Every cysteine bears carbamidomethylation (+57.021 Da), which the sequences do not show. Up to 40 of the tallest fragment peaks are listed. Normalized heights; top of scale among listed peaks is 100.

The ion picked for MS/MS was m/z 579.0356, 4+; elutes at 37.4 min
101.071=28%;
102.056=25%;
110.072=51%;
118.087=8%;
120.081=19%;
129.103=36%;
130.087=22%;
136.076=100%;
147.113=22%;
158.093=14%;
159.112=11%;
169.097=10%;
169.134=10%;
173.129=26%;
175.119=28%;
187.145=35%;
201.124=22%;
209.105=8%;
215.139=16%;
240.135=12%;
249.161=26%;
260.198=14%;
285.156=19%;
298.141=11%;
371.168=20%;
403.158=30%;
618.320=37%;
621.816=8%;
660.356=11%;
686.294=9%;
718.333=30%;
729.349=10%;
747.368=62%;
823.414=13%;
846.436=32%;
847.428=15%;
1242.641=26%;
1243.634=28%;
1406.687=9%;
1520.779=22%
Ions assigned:
147.113 → y1
618.320 → y5
747.368 → y6
846.436 → y7
1242.641 → y11
621.816 → y11^2+
201.124 → b2
129.103 → y1-H2O
130.087 → y1-NH3
729.349 → y6-H2O
298.141 → b3-NH3
173.129 → a2
240.135 → internal APA
102.056 → immonium E
110.072 → immonium H
120.081 → immonium F
1243.634 → y11 M+1
Call: LSNANFTDHAPAEVVEGEREK
Match confidence: high
Mods: none
Chemical formula: C98H153N29O36
Calculated mass: 2312.1033 Da
Error: +4.3 ppm
Cleavages seen: 6 of 20
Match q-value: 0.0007
Protein match: Valine--tRNA ligase (valS, A0AA87NSA3)
Order taken from the database: L1-S2, N3-A10, P11-V14, G17-E20

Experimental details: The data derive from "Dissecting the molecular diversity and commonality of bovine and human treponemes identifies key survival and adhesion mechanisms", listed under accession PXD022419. Conditions of this sample: organism: Treponema sp. T19; material: cell pellet. Digest: trypsin. Which instrument? Q Exactive.